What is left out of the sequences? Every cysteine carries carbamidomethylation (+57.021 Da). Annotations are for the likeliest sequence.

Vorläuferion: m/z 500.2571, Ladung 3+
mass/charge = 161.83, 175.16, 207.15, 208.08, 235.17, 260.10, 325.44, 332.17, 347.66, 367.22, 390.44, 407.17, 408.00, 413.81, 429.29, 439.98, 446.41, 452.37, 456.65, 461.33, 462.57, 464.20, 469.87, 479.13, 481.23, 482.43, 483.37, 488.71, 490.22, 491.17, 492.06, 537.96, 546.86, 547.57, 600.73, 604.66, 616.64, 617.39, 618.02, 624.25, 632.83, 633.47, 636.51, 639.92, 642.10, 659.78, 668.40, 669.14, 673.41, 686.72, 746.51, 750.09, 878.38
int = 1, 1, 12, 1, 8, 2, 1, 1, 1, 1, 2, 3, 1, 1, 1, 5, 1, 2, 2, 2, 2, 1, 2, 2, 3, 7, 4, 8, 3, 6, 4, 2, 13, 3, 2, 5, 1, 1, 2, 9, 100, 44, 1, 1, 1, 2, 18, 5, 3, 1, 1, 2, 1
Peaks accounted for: a2 at 207.15, b2 at 235.17, b4 at 407.17, b4 M+1 at 408.00, b9-H2O^2 at 490.22, y9^2 at 546.86, y10^2 at 604.66, y11-H2O^2 or y11-NH3^2 at 624.25, y11^2 at 632.83, y12^2 at 668.40
Suggested sequence: YAGDVDKTM(ox)TLLR [0.99]
PTMs: oxidation on M9; Chemical formula: C64H107N17O22S; Calculated monoisotopic mass: 1497.7497 Da; Mass error: -0.2 ppm; Explained intensity: 55%; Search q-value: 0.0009; Precursor neutral mass: 1497.749 Da; Order not shown by the fragments: V5-R13

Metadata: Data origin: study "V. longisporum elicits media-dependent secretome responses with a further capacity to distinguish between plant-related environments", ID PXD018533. Material from Verticillium longisporum was analysed. Conditions of this sample: strain: Vl43; material: culture supernatant (exoproteome); medium: simulated xylem medium; time: 4 days in test medium after 4 days pre-culture. Proteins were subjected to digestion with trypsin. Recorded with CID fragmentation (instrument: LTQ Orbitrap Velos). Fragment tolerance: 0.5 m/z.